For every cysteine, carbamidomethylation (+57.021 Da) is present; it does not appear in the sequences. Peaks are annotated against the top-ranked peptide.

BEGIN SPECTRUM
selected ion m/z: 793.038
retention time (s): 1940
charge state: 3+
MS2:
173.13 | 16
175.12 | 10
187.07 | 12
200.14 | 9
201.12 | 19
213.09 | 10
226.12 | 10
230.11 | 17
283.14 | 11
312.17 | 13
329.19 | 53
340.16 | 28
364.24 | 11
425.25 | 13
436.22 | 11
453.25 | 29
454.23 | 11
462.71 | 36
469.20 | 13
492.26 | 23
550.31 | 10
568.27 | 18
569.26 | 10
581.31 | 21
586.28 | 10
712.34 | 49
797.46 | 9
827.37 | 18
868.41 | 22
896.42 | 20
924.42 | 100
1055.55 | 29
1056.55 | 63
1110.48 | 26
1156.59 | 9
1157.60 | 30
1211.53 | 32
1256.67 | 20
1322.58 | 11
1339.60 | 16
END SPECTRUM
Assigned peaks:
m/z 175.12: y1
m/z 187.07: internal GE
m/z 213.09: internal PD
m/z 226.12: internal PGA
m/z 230.11: internal QT
m/z 312.17: y3-NH3
m/z 329.19: y3
m/z 340.16: internal PGAN
m/z 453.25: internal PGANI
m/z 462.71: y8^2
m/z 469.20: b5-H2O
m/z 492.26: y4
m/z 568.27: b6-H2O
m/z 581.31: internal PGANIQ
m/z 586.28: b6
m/z 712.34: y6
m/z 827.37: y7
m/z 896.42: y17^2
m/z 924.42: y8
m/z 1110.48: y10
m/z 1211.53: y11
m/z 1339.60: y12
Sequences that fit:
1. VGENSVPGANIQTGEPDGYYPGR	90%
Mods: none; Matched intensity: 64%; Backbone bonds with an ion: 10 of 22; Protein: Lipoprotein (MXAN_2660, Q1D8Z4); Position in protein: 257-279; Observed mass: 2376.092 Da; Order taken from the database: V1-V6, P7-I11, G14-E15, G18-Y19, P21-G22

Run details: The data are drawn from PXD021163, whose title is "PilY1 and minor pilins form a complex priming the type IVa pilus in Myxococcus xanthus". The sample was prepared from Myxococcus xanthus DK 1622. Cleaved with trypsin. Instrument: Q Exactive.